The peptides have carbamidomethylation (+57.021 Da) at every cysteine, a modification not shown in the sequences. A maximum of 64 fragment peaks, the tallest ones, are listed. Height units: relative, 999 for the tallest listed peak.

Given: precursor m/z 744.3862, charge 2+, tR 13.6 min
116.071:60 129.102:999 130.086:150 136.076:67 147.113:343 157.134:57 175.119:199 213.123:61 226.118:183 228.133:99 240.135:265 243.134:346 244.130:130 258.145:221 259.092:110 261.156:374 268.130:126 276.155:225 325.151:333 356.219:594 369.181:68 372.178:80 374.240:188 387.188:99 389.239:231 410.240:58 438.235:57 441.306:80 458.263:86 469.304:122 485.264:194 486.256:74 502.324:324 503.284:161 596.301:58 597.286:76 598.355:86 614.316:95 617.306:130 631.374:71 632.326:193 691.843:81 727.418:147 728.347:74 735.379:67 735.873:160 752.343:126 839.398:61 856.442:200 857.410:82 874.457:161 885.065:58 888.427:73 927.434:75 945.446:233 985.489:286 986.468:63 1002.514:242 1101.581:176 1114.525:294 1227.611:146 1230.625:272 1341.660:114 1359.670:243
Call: KEEVQELEELNK
Confidence in the match: weak, 50%
Runners-up: KEEVQEIEELNK (weak, 50%)
Leucine and isoleucine cannot be told apart here.
Observed mass: 1486.758 Da
Fragment annotation (first sequence):
129.10: y1-18
130.09: y1-17
147.11: y1
228.13: int. VQ
240.14: b2-18
243.13: int. EL
244.13: y2-17
258.15: b2
259.09: int. EE
261.16: y2
369.18: b3-18
372.18: b6^2
374.24: y3
387.19: b3
458.26: a4
485.26: int. LEEL
486.26: b4
503.28: y4
596.30: b5-18
597.29: b5-17
614.32: b5
632.33: y5
735.38: p-18^2
735.87: p-17^2
856.44: b7
874.46: y7
985.49: b8
1002.51: y8
1101.58: y9
1114.53: b9
1227.61: b10
1230.63: y10
1341.66: b11
1359.67: y11

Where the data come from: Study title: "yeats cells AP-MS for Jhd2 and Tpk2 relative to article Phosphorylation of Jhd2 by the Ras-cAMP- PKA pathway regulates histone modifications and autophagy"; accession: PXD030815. Taxonomy: Saccharomyces cerevisiae. The sample: material: affinity-purified protein complexes from cell lysate; medium: YPD rich medium; time: grown to OD600 1.0; extract: anti-FLAG or IgG bead affinity purification, on-bead trypsin digest. The protease here was trypsin. Measured on Q Exactive HF (HCD).